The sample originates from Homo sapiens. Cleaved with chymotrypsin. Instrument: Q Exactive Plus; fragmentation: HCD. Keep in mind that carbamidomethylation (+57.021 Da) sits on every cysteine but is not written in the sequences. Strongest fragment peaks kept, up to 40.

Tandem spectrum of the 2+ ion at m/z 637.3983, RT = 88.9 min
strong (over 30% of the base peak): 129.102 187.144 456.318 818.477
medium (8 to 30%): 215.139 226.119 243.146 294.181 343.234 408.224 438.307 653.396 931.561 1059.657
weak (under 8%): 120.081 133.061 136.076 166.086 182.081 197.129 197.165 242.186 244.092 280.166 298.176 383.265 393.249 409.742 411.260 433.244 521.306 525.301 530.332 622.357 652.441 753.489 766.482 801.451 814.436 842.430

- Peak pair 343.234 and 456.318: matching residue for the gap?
  The step is 113.084; leucine or isoleucine (L/I) has residue mass 113.084 and matches it.

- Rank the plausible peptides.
    TLKLPVTINKF (0.99)

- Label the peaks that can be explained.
  120.081: immonium F, 166.086: y1+, 187.144: a2+, 197.129: b2-H2O+, 215.139: b2+, 242.186: int. LK, 243.146: int. NK, 280.166: int. PVT-H2O, 294.181: y2+, 298.176: int. PVT, 343.234: b3+, 408.224: y3+, 409.742: y7++, 411.260: int. LPVT, 438.307: b4-H2O+, 456.318: b4+, 521.306: y4+, 525.301: int. PVTIN, 530.332: y9++, 622.357: y5+, 652.441: b6+, 653.396: int. PVTINK, 753.489: b7+, 801.451: y7-NH3+, 818.477: y7+, 931.561: y8+, 1059.657: y9+

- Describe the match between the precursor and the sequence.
  Theory gives m/z 637.3976; the error is then +1.2 ppm.